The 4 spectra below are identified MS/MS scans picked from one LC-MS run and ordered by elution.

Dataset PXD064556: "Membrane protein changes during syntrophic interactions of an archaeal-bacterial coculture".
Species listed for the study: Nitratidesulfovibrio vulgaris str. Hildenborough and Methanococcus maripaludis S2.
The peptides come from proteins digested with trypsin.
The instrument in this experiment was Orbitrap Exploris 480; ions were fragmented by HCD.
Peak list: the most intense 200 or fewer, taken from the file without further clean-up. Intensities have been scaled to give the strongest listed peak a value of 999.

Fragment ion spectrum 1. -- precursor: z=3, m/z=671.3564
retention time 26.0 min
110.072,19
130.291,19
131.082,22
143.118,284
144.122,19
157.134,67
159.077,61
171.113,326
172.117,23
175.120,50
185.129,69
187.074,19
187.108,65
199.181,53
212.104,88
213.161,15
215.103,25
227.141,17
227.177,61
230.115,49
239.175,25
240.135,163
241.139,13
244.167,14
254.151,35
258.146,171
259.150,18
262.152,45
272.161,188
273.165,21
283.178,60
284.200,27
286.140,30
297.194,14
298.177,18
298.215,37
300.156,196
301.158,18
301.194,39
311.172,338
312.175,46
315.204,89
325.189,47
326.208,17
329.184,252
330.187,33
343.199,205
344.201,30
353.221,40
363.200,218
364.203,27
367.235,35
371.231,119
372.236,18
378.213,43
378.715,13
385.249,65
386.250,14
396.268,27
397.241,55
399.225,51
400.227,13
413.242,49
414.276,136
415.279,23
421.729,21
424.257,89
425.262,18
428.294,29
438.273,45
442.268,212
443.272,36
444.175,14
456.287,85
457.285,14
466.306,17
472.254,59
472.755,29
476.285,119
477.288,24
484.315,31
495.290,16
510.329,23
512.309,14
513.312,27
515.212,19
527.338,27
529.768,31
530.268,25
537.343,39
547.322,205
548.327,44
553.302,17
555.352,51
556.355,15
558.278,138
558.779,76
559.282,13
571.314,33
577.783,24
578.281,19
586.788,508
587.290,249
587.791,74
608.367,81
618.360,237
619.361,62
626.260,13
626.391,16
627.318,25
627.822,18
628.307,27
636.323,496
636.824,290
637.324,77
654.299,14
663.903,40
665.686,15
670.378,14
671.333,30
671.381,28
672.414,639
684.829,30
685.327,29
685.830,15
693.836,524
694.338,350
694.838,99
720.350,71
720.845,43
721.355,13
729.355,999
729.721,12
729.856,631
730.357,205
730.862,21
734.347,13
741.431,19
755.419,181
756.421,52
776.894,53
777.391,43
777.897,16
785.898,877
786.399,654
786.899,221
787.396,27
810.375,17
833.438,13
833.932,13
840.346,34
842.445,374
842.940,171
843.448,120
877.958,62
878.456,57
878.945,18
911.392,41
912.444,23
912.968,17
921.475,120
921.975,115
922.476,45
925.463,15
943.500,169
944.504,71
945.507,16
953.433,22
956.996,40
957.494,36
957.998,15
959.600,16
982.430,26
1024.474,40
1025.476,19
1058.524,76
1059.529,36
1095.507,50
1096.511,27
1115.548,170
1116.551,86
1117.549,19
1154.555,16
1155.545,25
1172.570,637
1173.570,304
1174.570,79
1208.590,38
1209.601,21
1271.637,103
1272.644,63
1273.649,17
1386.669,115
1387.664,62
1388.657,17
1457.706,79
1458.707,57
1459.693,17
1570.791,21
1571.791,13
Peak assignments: 110.072 = Imm-H | 131.082 = internal-AS-CO | 143.118 = a2 | 144.122 = a2 13C | 157.134 = internal-AI-CO | 159.077 = internal-AS | 171.113 = b2 | 172.117 = b2 13C | 175.120 = y1 | 185.129 = internal-AI | 187.074 = internal-AD | 187.108 = internal-DV-CO | 199.181 = internal-IL-CO | 212.104 = internal-ASA-H2O | 215.103 = internal-DV | 227.177 = internal-IL | 230.115 = internal-ASA | 240.135 = b3-H2O | 241.139 = b3-H2O 13C | 254.151 = internal-SAI-H2O | 258.146 = b3 | 259.150 = b3 13C | 262.152 = y2 | 272.161 = internal-SAI | 273.165 = internal-SAI 13C | 286.140 = internal-ADV | 298.215 = internal-AIL | 300.156 = internal-LAD | 301.158 = internal-LAD 13C | 311.172 = b4-H2O | 312.175 = b4-H2O 13C | 329.184 = b4 | 330.187 = b4 13C | 343.199 = internal-ASAI | 344.201 = internal-ASAI 13C | 363.200 = y3 | 364.203 = y3 13C | 378.213 = y7++ | 378.715 = y7++ 13C | 385.249 = internal-SAIL | 386.250 = internal-SAIL 13C | 399.225 = internal-LADV | 400.227 = internal-LADV 13C | 413.242 = internal-ILAD | 414.276 = a5 | 415.279 = a5 13C | 421.729 = y8++ | 424.257 = b5-H2O | 425.262 = b5-H2O 13C | 442.268 = b5 | 443.272 = b5 13C | 472.254 = y9++ | 472.755 = y9++ 13C | 476.285 = y4 | 477.288 = y4 13C | 529.768 = y10++ | 530.268 = y10++ 13C | 537.343 = b6-H2O | 547.322 = y5 | 548.327 = y5 13C | 555.352 = b6 | 556.355 = b6 13C | 558.278 = y11++ | 558.779 = y11++ 13C | 559.282 = y11++ 13C2 | 577.783 = y12-H2O++ | 578.281 = y12-H2O++ 13C | 586.788 = y12++ | 587.290 = y12++ 13C | 587.791 = y12++ 13C2 | 618.360 = y6 | 619.361 = y6 13C | 626.391 = b7 | 627.318 = y13-H2O++ | 627.822 = y13-H2O++ 13C | 636.323 = y13++ | 636.824 = y13++ 13C | 637.324 = y13++ 13C2 | 684.829 = y14-H2O++ | 685.327 = y14-H2O++ 13C | 685.830 = y14-H2O++ 13C2 | 693.836 = y14++ | 694.338 = y14++ 13C | 694.838 = y14++ 13C2 | 720.350 = y15-H2O++ | 729.355 = y15++ | 729.856 = y15++ 13C | 730.357 = y15++ 13C2 | 730.862 = y15++ 13C3 | 755.419 = y7 | 756.421 = y7 13C | 776.894 = y16-H2O++ | 777.391 = y16-H2O++ 13C | 777.897 = y16-H2O++ 13C2 | 785.898 = y16++ | 786.399 = y16++ 13C | 786.899 = y16++ 13C2 | 787.396 = y16++ 13C3 | 833.438 = y17-H2O++ | 833.932 = y17-H2O++ 13C | 842.445 = y8 | 843.448 = y8 13C | 877.958 = y18++ | 878.456 = y18++ 13C | 912.968 = y19-NH3++ | 921.475 = y19++ | 921.975 = y19++ 13C | 922.476 = y19++ 13C2 | 943.500 = y9 | 944.504 = y9 13C | 945.507 = y9 13C2 | 956.996 = y20++ | 957.494 = y20++ 13C | 957.998 = y20++ 13C2 | 1058.524 = y10 | 1059.529 = y10 13C | 1115.548 = y11 | 1116.551 = y11 13C | 1117.549 = y11 13C2 | 1154.555 = y12-H2O | 1155.545 = y12-NH3 | 1172.570 = y12 | 1173.570 = y12 13C | 1174.570 = y12 13C2 | 1271.637 = y13 | 1272.644 = y13 13C | 1273.649 = y13 13C2 | 1386.669 = y14 | 1387.664 = y14 13C | 1388.657 = y14 13C2 | 1457.706 = y15 | 1458.707 = y15 13C | 1570.791 = y16 | 1571.791 = y16 13C
Peptide matches:
#1 VASAILADVGGDTSHAAITSR: almost certain, 99%
Precursor error: +6.9 ppm | Intensity explained: 85% | Protein's organism: Nitratidesulfovibrio vulgaris | Neutral mass: 2011.047 Da

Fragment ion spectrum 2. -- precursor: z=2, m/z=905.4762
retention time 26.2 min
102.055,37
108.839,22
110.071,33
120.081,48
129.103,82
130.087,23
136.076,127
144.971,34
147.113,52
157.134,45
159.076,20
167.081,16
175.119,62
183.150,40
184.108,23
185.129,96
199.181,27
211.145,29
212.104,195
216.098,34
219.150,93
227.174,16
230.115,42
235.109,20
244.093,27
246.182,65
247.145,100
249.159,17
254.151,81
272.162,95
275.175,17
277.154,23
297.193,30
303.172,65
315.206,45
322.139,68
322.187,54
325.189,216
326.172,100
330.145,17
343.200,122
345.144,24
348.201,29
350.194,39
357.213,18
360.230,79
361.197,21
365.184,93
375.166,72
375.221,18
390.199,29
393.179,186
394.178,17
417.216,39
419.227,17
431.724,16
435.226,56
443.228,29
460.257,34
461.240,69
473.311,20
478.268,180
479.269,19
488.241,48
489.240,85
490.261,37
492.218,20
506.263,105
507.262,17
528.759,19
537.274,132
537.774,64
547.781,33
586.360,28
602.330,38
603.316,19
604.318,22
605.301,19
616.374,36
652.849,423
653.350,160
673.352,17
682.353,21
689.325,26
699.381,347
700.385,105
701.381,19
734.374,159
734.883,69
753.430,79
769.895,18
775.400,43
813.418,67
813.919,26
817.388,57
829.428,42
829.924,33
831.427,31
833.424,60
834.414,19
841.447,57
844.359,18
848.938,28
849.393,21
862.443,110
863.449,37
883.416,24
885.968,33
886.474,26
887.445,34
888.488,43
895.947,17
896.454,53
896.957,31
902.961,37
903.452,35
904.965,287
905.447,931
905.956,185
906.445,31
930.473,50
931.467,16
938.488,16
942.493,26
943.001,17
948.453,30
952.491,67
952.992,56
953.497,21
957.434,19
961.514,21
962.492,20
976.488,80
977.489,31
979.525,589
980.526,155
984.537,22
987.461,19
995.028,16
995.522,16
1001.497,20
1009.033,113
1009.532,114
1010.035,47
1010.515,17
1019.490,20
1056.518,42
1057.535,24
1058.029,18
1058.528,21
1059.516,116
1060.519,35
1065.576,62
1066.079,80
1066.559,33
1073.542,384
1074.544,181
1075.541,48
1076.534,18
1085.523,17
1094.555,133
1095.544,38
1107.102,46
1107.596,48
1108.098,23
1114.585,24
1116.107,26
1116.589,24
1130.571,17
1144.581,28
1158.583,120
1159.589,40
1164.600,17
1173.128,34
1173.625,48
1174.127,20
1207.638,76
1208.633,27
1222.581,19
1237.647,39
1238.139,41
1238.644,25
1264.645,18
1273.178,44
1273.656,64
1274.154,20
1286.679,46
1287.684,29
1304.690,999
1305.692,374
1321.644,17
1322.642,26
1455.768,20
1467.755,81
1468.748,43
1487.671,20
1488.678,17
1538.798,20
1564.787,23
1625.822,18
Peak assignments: 102.055 = Imm-E | 110.071 = Imm-H | 129.103 = y1-H2O | 130.087 = y1-NH3 | 136.076 = Imm-Y | 147.113 = y1 | 157.134 = a2 | 159.076 = internal-AS | 183.150 = internal-PL-CO | 185.129 = b2 | 211.145 = internal-PL | 212.104 = internal-ASA-H2O | 230.115 = internal-ASA | 235.109 = internal-AY | 246.182 = y2 | 254.151 = b3-H2O | 272.162 = b3 | 315.206 = a4 | 322.139 = internal-SAY | 325.189 = b4-H2O | 326.172 = internal-PLD | 343.200 = b4 | 357.213 = y3-H2O | 393.179 = internal-ASAY | 394.178 = internal-ASAY 13C | 478.268 = a5 | 479.269 = a5 13C | 489.240 = internal-YPLD | 490.261 = y8++ | 506.263 = b5 | 547.781 = y9++ | 603.316 = b6 | 604.318 = y10++ | 616.374 = y5 | 652.849 = y11++ | 653.350 = y11++ 13C | 689.325 = internal-PLDPEH | 734.374 = y12++ | 753.430 = y6 | 769.895 = y13++ | 813.418 = y14++ | 813.919 = y14++ 13C | 831.427 = b8 | 848.938 = y15++ | 961.514 = y8-H2O | 962.492 = y8-NH3 | 979.525 = y8 | 980.526 = y8 13C | 1057.535 = b10 | 1094.555 = y9 | 1207.638 = y10 | 1208.633 = y10 13C | 1286.679 = y11-H2O | 1287.684 = y11-H2O 13C | 1304.690 = y11 | 1305.692 = y11 13C | 1322.642 = b12 | 1467.755 = y12 | 1468.748 = y12 13C | 1538.798 = y13 | 1625.822 = y14
Peptide matches:
#1 IASAYPLDPEHQLEVK: almost certain, 99%
Precursor error: +3.9 ppm | Intensity explained: 45% | Protein's organism: Nitratidesulfovibrio vulgaris | Neutral mass: 1808.938 Da

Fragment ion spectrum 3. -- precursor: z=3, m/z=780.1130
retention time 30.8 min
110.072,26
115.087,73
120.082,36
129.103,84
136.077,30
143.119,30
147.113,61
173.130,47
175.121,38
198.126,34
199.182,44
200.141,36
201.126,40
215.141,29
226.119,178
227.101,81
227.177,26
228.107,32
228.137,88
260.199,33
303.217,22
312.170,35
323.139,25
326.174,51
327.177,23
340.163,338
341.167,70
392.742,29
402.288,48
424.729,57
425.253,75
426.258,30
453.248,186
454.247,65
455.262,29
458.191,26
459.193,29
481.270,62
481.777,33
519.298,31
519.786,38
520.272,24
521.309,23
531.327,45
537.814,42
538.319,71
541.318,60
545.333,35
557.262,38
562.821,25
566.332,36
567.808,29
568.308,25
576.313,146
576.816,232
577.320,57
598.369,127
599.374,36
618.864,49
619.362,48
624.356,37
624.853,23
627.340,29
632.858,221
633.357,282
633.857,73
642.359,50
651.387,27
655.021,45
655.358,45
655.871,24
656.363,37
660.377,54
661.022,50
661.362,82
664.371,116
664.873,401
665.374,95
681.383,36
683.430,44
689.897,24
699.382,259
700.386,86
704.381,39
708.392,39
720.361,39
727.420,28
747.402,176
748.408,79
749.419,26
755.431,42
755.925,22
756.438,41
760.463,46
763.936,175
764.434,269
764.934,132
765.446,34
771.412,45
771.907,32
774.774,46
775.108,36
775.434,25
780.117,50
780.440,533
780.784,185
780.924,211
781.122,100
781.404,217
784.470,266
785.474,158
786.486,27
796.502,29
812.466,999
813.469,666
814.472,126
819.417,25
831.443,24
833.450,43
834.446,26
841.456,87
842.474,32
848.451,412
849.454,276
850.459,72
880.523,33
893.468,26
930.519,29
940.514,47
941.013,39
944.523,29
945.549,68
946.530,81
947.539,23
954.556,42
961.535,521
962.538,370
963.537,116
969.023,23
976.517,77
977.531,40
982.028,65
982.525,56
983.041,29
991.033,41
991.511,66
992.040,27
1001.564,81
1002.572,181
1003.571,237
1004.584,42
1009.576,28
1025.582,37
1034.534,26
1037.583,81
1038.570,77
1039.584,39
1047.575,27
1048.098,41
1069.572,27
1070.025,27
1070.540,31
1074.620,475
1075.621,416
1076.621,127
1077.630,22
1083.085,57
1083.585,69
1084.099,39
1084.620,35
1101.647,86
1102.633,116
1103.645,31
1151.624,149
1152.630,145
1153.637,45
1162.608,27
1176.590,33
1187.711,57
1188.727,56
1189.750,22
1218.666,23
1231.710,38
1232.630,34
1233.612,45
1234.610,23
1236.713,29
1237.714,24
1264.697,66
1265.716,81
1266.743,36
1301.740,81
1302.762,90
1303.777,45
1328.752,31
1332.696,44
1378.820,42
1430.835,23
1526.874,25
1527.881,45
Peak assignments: 129.103 = y1-H2O | 147.113 = y1 | 173.130 = internal-VT-CO | 198.126 = internal-PQ-CO | 199.182 = internal-II-CO | 200.141 = internal-NI-CO | 201.126 = internal-VT | 215.141 = internal-IT | 226.119 = internal-PQ | 227.177 = internal-II | 228.137 = internal-NI | 303.217 = y2 | 340.163 = internal-PQN | 341.167 = internal-PQN 13C | 402.288 = y3 | 424.729 = y7++ | 453.248 = internal-IPQN | 454.247 = internal-IPQN 13C | 455.262 = b9++ | 481.270 = y8++ | 519.298 = b10++ | 531.327 = y4 | 537.814 = y9++ | 541.318 = b5 | 566.332 = internal-PQNII | 567.808 = b11-NH3++ | 568.308 = b11-NH3++ 13C | 576.313 = b11++ | 624.356 = b6-H2O | 632.858 = b12++ | 633.357 = b12++ 13C | 633.857 = b12++ 13C2 | 642.359 = b6 | 660.377 = y5 | 699.382 = b7 | 700.386 = b7 13C | 747.402 = y6 | 748.408 = y6 13C | 763.936 = y13++ | 764.434 = y13++ 13C | 764.934 = y13++ 13C2 | 780.117 = p+++ | 784.470 = a8 | 785.474 = a8 13C | 812.466 = b8 | 813.469 = b8 13C | 814.472 = b8 13C2 | 848.451 = y7 | 849.454 = y7 13C | 850.459 = y7 13C2 | 961.535 = y8 | 962.538 = y8 13C | 963.537 = y8 13C2 | 969.023 = b18++ | 1037.583 = b10 | 1074.620 = y9 | 1075.621 = y9 13C | 1076.621 = y9 13C2 | 1077.630 = y9 13C3 | 1151.624 = b11 | 1152.630 = b11 13C | 1153.637 = b11 13C2 | 1187.711 = y10 | 1236.713 = a12 | 1237.714 = a12 13C | 1264.697 = b12 | 1301.740 = y11 | 1526.874 = y13 | 1527.881 = y13 13C
Peptide matches:
#1 GRDLVTGIPQNIIITSEEVRK: almost certain, 99%
Precursor error: +6.6 ppm | Intensity explained: 56% | Protein's organism: Nitratidesulfovibrio vulgaris | Neutral mass: 2337.317 Da
Further peaks fit a co-eluting peptide: SGSPEVGGQTLGDILK, charge 2, m/z 779.41; its peaks: 260.199 = y2 | 458.191 = b5 | 545.333 = y5 | 557.262 = b6 | 1001.564 = y10

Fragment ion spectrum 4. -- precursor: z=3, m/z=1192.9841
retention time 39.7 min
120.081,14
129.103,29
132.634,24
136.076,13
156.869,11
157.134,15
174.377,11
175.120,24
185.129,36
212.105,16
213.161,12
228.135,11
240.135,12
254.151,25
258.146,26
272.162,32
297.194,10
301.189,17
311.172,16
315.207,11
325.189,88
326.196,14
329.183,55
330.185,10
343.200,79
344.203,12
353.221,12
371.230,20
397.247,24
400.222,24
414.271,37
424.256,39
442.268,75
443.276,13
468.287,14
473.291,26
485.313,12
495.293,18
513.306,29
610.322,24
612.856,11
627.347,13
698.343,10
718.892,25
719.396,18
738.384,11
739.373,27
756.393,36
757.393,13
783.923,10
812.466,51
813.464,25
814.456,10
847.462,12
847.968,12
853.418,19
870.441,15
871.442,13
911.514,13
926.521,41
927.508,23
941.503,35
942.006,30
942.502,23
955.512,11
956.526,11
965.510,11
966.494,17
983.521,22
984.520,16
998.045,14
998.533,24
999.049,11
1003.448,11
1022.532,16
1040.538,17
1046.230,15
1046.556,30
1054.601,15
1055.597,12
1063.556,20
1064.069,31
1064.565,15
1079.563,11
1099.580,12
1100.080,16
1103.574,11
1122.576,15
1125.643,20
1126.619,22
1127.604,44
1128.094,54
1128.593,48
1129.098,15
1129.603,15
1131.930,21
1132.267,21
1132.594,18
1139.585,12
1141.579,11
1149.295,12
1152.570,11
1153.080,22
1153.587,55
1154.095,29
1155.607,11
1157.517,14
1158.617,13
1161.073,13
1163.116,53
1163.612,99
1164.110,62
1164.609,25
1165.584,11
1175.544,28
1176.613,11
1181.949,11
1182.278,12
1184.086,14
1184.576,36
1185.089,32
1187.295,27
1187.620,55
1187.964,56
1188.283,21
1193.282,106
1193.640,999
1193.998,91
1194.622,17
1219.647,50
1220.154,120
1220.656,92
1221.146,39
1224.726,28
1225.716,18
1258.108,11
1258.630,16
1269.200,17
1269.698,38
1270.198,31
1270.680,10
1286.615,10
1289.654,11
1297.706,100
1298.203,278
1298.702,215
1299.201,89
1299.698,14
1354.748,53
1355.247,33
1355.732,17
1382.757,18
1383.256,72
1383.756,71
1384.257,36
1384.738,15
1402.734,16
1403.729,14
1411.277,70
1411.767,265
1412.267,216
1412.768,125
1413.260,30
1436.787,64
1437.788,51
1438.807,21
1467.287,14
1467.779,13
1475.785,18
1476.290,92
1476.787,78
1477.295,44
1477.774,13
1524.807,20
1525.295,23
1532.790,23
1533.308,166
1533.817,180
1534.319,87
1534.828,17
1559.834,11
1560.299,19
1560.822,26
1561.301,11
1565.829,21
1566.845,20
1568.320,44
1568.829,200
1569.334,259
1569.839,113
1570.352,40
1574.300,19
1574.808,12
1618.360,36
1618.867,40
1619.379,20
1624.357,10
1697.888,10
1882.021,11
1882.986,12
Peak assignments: 157.134 = a2 | 175.120 = y1 | 185.129 = b2 | 228.135 = internal-GGI | 240.135 = internal-SAV-H2O | 254.151 = b3-H2O | 258.146 = internal-SAV | 272.162 = b3 | 325.189 = b4-H2O | 329.183 = internal-ASAV | 330.185 = internal-ASAV 13C | 343.200 = b4 | 344.203 = b4 13C | 414.271 = a5 | 424.256 = b5-H2O | 442.268 = b5 | 473.291 = y4 | 485.313 = a6 | 495.293 = b6-H2O | 513.306 = b6 | 610.322 = b7-NH3 | 612.856 = y11++ | 627.347 = b7 | 718.892 = y13++ | 719.396 = y13++ 13C | 738.384 = b8-H2O | 739.373 = b8-NH3 | 756.393 = b8 | 757.393 = b8 13C | 812.466 = y7 | 813.464 = y7 13C | 847.462 = y15++ | 847.968 = y15++ 13C | 853.418 = b10-NH3 | 870.441 = b10 | 871.442 = b10 13C | 926.521 = y8 | 941.503 = y17++ | 942.006 = y17++ 13C | 942.502 = y17++ 13C2 | 965.510 = b11-H2O | 966.494 = b11-NH3 | 983.521 = b11 | 984.520 = b11 13C | 998.045 = y18++ | 1022.532 = b12-H2O | 1040.538 = b12 | 1054.601 = y9 | 1055.597 = y9 13C | 1063.556 = y19++ | 1122.576 = b13-NH3 | 1125.643 = y10 | 1127.604 = y21++ | 1163.116 = y22++ | 1163.612 = y22++ 13C | 1164.110 = y22++ 13C2 | 1164.609 = y22++ 13C3 | 1187.295 = p-NH3+++ | 1187.620 = p-NH3+++ 13C | 1187.964 = p-NH3+++ 13C2 | 1219.647 = y23++ | 1220.154 = y23++ 13C | 1220.656 = y23++ 13C2 | 1224.726 = y11 | 1269.200 = y24++ | 1269.698 = y24++ 13C | 1270.198 = y24++ 13C2 | 1297.706 = y25++ | 1298.203 = y25++ 13C | 1298.702 = y25++ 13C2 | 1299.201 = y25++ 13C3 | 1382.757 = y27++ | 1402.734 = y28-NH3++ | 1411.277 = y28++ | 1436.787 = y13 | 1437.788 = y13 13C | 1467.287 = y29-NH3++ | 1467.779 = y29-NH3++ 13C | 1475.785 = y29++ | 1532.790 = y30++ | 1559.834 = y31-NH3++ | 1565.829 = y14 | 1566.845 = y14 13C | 1568.320 = y31++ | 1882.021 = y17
Peptide matches:
#1 LASAVANEGGIGVIAGAMIGMKEPDVAKNPIEANLR: highly likely, 90%
Precursor error: +14.0 ppm | Intensity explained: 39% | Protein's organism: Nitratidesulfovibrio vulgaris | Neutral mass: 3575.930 Da